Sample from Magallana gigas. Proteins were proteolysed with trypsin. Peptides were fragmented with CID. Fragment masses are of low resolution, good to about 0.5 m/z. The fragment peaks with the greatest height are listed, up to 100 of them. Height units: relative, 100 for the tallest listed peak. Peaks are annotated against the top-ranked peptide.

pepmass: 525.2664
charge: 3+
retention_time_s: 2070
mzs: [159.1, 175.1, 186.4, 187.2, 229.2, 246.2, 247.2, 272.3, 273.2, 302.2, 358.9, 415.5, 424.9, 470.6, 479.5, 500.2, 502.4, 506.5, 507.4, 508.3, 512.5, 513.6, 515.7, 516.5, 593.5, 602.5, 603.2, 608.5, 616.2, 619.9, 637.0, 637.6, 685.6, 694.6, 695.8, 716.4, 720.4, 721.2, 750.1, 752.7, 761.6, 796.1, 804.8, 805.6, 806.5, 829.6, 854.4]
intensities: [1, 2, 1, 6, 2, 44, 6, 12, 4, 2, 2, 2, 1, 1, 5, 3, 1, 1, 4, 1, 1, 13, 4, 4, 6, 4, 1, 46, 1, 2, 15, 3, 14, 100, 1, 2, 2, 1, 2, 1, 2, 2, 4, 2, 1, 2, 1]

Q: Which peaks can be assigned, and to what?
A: 694.6 = y12^2+, 637.0 = y11^2+, 685.6 = y12-18^2+, 513.6 = y4-17 or b10-18^2+, 187.2 = b2, 593.5 = y10^2+, 479.5 = y8^2+, 500.2 = b5-18, 302.2 = b3, 358.9 = y6^2+

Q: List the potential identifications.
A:
1. GEDSEVQIGENKLR (99%)

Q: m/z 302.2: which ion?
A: The peak at m/z 302.2 is b3: the first 3 residues (GED), charge 1+.

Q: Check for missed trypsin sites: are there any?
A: The missed-cleavage count is 1, with no cut after K12.

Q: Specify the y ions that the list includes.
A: y6, y8, y10, y11 and y12.